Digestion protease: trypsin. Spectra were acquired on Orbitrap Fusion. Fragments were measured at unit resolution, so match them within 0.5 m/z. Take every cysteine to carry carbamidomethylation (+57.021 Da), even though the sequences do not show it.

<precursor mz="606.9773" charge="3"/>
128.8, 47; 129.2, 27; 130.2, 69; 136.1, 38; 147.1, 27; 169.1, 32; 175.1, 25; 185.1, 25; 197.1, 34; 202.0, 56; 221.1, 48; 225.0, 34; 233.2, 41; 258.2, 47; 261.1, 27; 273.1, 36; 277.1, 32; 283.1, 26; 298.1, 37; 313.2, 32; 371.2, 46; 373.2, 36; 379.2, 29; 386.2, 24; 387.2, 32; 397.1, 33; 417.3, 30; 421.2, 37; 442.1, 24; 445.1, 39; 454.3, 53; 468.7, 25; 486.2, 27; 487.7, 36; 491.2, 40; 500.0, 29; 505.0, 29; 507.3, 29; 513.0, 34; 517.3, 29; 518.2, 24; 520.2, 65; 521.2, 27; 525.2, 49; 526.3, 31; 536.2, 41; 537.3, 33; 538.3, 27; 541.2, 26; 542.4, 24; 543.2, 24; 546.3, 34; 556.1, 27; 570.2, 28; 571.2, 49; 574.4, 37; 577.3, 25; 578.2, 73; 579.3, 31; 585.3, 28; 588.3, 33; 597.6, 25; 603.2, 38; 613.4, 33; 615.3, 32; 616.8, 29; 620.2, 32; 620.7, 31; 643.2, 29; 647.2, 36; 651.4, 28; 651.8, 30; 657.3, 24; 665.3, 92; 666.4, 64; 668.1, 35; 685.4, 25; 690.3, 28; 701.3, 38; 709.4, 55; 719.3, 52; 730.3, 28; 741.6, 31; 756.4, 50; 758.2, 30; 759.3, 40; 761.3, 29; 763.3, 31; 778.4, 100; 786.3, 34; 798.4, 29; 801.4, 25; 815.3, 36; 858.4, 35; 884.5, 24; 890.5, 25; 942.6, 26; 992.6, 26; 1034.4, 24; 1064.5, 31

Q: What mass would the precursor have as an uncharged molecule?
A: Neutral mass: 1817.910 Da; formula: (m/z − 1.00728) × 3.

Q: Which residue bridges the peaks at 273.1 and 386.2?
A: The distance between the peaks is 113.1, which fits the residue mass of leucine or isoleucine (L/I), 113.1.

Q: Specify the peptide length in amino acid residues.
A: Peptide length = 18 residues.

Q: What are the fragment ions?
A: y1 at 175.1 | b2 at 202.0 | b3 at 273.1 | b4 at 386.2 | y4 at 491.2 | y5 at 578.2 | y5 iso1 at 579.3 | a7 at 657.3 | y6 at 665.3 | b7 at 685.4 | b8 at 756.4 | y7-17 at 761.3 | y7 at 778.4 | y9 at 992.6

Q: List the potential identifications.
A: NSALPAMAATLLSSGVCR
Confidence in the match: very strong, 99%

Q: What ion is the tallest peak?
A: The annotation at m/z 778.4 is y7, which stands for the last 7 residues (LSSGVCR), charge 1+.